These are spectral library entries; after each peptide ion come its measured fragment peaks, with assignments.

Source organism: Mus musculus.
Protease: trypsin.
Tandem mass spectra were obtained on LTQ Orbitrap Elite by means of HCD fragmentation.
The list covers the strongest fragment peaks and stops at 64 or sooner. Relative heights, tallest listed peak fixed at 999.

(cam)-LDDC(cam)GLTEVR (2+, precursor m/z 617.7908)
'120.081' '72' | '129.102' '163' | '136.075' '54' | '143.118' '999' [a(1)] | '147.113' '79'
'175.119' '119' [y(1)] | '181.548' '239' | '181.568' '59' | '200.637' '72' | '214.154' '86'
'240.134' '47' | '258.145' '157' [a(2)] | '262.086' '45' | '274.187' '135' [y(2)] | '276.132' '42'
'286.140' '304' [b(2)] | '311.172' '68' | '341.253' '43' | '356.144' '56' | '387.717' '137'
'388.214' '72' | '400.267' '127' | '401.167' '230' [b(3)] | '401.714' '167' | '403.230' '108' [y(3)]
'410.719' '77' | '426.214' '51' | '444.930' '53' | '454.342' '49' | '463.277' '250'
'463.936' '56' | '465.249' '63' | '504.277' '274' [y(4)] | '570.983' '54' | '576.324' '145'
'576.656' '336' | '576.990' '260' | '585.287' '70' | '595.281' '45' | '602.325' '89'
'608.282' '53' | '608.794' '92' | '611.341' '99' | '611.671' '70' | '613.328' '57'
'663.320' '48' | '666.884' '93' | '674.383' '342' [y(6)] | '689.336' '61' | '695.389' '124'
'695.903' '42' | '715.404' '67' | '722.943' '45' | '776.390' '67' | '787.467' '72'
'802.413' '55' | '803.410' '96' | '834.413' '279' [y(7)] | '843.452' '47' | '925.546' '350'
'949.440' '650' [y(8)] | '972.488' '44' | '1015.525' '98' | '1064.468' '543' [y(9)]
Match probability: 0.85

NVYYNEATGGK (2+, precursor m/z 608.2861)
'111.380' '20' | '111.492' '11' | '127.087' '18' | '136.076' '89' [Y immonium] | '141.102' '38'
'169.097' '53' | '181.544' '18' | '181.564' '21' | '185.092' '15' | '186.123' '999' [a(2)]
'201.123' '10' | '214.118' '369' [b(2)] | '214.142' '11' | '235.144' '15' [internal VY-CO] | '256.129' '27'
'261.156' '42' [y(3)] | '263.138' '14' [internal VY] | '299.139' '43' | '327.166' '35' | '332.162' '19'
'360.154' '10' [b(3)-NH3] | '362.203' '48' [y(4)] | '377.182' '153' [b(3)] | '398.203' '19' | '433.241' '45' [y(5)]
'469.242' '10' | '488.247' '10' | '493.222' '12' [y(9)-NH3++] | '501.729' '44' [y(9)++] | '540.245' '12' [b(4)]
'544.265' '11' | '554.786' '11' | '555.294' '51' | '556.260' '31' | '562.283' '43' [y(6)]
'582.253' '11' | '583.319' '17' | '591.259' '23' | '599.289' '17' | '599.773' '18' [p-NH3++]
'600.266' '14' | '640.338' '29' | '641.345' '30' | '659.301' '13' [y(7)-NH3] | '676.325' '178' [y(7)]
'711.375' '18' | '712.378' '31' | '783.419' '21' | '839.205' '13' | '839.387' '338' [y(8)]
'849.371' '14' | '874.406' '14' | '984.440' '20' [y(9)-H2O] | '1002.450' '869' [y(9)] | '1003.214' '14'
'1111.500' '64'
Match probability: 0.99